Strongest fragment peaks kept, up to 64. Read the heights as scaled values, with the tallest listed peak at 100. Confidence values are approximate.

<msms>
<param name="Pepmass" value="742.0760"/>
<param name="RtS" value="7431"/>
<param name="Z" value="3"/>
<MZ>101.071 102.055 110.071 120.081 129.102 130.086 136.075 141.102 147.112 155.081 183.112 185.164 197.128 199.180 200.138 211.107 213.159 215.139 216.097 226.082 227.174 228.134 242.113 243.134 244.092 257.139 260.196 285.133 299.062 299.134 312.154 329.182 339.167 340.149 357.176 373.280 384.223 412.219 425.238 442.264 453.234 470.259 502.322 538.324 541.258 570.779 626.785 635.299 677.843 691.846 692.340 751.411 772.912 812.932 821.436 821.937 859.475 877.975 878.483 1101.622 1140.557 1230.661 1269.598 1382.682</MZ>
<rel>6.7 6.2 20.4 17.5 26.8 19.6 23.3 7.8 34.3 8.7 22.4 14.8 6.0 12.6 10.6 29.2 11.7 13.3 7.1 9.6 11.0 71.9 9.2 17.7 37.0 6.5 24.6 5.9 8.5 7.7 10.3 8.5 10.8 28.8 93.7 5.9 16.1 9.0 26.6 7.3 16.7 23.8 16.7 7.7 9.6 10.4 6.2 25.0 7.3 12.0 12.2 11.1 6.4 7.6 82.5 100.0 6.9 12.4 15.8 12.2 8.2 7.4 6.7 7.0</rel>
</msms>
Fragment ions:
mz,ion
147.112,y1 +K
260.196,y2 +I
373.280,y3 +I
502.322,y4 +E
859.475,y7 +ELD
1101.622,y9 +GK(cam)
1230.661,y10 +E
772.912,y14^2
821.436,y15^2 +P
877.975,y16^2 +L
228.134,b2 +LN
357.176,b3 +E
470.259,b4 +L
129.102,y1-H2O
130.086,y1-NH3
211.107,b2-NH3
339.167,b3-H2O
340.149,b3-NH3
453.234,b4-NH3
200.138,a2
329.182,a3
442.264,a4
155.081,int PG
199.180,int LL-CO
215.139,int EL-CO
216.097,int NE-CO
226.082,int NE-H2O
227.174,int LL
242.113,int PGS
243.134,int EL
244.092,int NE
299.134,int PGSG
412.219,int PGSGL
541.258,int PGSGLE
102.055,immonium E
821.937,y15^2 isotope
878.483,y16^2 isotope
Top hit: LNELLPGSGLEGK(cam)ELDEIIK
Chance of being right: 70%

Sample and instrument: Peptides were generated by digestion with trypsin. The mass spectrometer used was Q Exactive, with HCD as the fragmentation method.